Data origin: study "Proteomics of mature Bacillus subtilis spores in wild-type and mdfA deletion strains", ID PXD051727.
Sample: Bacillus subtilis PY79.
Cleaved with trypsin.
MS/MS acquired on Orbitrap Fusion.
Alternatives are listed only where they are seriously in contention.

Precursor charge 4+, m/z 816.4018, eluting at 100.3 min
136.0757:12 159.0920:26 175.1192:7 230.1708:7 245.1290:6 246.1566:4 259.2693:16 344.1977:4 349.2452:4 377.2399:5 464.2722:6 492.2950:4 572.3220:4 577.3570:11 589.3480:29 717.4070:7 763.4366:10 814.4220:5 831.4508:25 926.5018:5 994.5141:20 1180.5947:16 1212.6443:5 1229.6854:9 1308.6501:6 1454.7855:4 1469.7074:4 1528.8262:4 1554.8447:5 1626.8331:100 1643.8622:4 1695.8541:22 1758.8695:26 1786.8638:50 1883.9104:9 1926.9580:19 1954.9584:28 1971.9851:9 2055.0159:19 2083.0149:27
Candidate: [TMT6plex]-FSLWYFRPQGDC[Carbamidomethyl]PAQWYNQPFVAR
Certainty: 0.99
Elemental formula: C152[13C]4H213N38[15N]O37S | Theoretical neutral mass: 3261.5810 Da | Bond coverage: 18 of 23 | Taxon: Bacillus subtilis | Measured neutral mass: 3261.578 Da
Labelled peaks: y1 175.1192, y2 246.1566, y4 492.2950, y5 589.3480, y6 717.4070, y7 831.4508, y8 994.5141, y9 1180.5947, y10 1308.6501, b1 377.2399, b2 464.2722, b3 577.3570, b4 763.4366, b5 926.5018, b9 1454.7855, b11 1626.8331, b12 1786.8638, b13 1883.9104, b14 1954.9584, b15 2083.0149, y5-NH3 572.3220, y7-NH3 814.4220, b7-NH3 1212.6443, a1 349.2452, a12 1758.8695, a14 1926.9580, a15 2055.0159, PF internal 245.1290, PFV internal 344.1977, imm Y 136.0757, imm W 159.0920, intact tag 230.1708